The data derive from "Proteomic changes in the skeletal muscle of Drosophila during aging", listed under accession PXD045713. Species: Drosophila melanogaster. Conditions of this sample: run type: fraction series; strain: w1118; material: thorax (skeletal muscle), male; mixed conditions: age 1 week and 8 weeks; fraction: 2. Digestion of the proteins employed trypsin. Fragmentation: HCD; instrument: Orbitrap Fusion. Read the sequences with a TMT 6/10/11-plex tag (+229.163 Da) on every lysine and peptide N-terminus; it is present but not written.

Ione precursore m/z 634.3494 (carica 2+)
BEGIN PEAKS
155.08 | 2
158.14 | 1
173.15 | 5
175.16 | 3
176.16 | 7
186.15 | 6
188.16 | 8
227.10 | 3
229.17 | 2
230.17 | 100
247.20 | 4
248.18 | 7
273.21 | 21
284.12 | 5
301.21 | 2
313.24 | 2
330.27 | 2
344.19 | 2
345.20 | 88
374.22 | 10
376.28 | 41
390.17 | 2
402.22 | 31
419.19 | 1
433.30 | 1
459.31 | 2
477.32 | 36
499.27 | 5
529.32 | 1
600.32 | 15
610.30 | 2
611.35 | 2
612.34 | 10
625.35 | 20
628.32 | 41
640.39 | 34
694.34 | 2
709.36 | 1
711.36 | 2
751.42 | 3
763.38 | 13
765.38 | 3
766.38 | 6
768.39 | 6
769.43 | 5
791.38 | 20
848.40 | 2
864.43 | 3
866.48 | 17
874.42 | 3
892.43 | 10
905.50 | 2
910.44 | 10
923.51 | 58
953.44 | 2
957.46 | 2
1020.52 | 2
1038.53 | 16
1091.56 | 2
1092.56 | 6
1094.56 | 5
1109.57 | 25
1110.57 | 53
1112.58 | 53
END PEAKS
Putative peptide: DGPEYTK
Conf.: almost certain, 99%
Other candidates: none
Modified residues: only the fixed ones
Chemical formula: C51[13C]8H92N10[15N]2O18
Error: -1.5 ppm
Explained intensity: 67%
Backbone bonds with an ion: 6 of 6
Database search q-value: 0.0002
Precursor neutral mass: 1266.684 Da
Stretches of unproven order: none
Ion assignments: 155.08 -> GP internal, 227.10 -> PE internal, 230.17 -> tag ion, 284.12 -> GPE internal, 345.20 -> b_1, 374.22 -> a_2, 376.28 -> y_1, 390.17 -> PEY internal, 402.22 -> b_2, 459.31 -> y_2-H2O, 477.32 -> y_2, 499.27 -> b_3, 600.32 -> a_4, 610.30 -> b_4-H2O, 625.35 -> p-H2O++, 628.32 -> b_4, 640.39 -> y_3, 751.42 -> y_4-H2O, 763.38 -> a_5, 769.43 -> y_4, 791.38 -> b_5, 864.43 -> a_6, 866.48 -> y_5, 874.42 -> b_6-H2O, 892.43 -> b_6, 905.50 -> y_6-H2O, 923.51 -> y_6